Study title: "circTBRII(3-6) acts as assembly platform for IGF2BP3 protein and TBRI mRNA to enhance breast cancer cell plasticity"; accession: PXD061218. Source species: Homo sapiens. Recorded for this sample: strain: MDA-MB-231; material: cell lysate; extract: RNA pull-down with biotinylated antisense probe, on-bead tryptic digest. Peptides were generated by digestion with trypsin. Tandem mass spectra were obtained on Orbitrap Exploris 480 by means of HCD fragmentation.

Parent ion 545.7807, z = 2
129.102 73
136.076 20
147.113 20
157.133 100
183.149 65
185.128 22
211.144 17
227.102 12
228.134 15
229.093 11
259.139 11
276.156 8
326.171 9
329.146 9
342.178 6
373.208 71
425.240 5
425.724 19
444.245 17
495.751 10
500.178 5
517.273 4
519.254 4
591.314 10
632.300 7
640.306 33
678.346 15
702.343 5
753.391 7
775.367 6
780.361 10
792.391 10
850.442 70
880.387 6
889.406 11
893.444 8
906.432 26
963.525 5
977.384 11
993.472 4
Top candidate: AINNSFAPEK - 99%
Modifications: none | Molecular formula: C48H75N13O16 | Precursor mass error: +1.3 ppm | Matched intensity: 56% | Backbone bonds with an ion: 8 of 9 | Source protein: DNA replication ATP-dependent helicase/nuclease DNA2 (DNA2, P51530) | Position in protein: 169-178 | Species: Homo sapiens | Measured neutral mass: 1089.547 Da
Marked peaks: 147.113 [y1] | 276.156 [y2] | 373.208 [y3] | 444.245 [y4] | 591.314 [y5] | 678.346 [y6] | 792.391 [y7] | 906.432 [y8] | 185.128 [b2] | 129.102 [y1-18] | 775.367 [y7-17] | 889.406 [y8-17] | 157.133 [a2] | 227.102 [int(PE)] | 228.134 [int(IN)] | 229.093 [int(NN)] | 342.178 [int(INN)]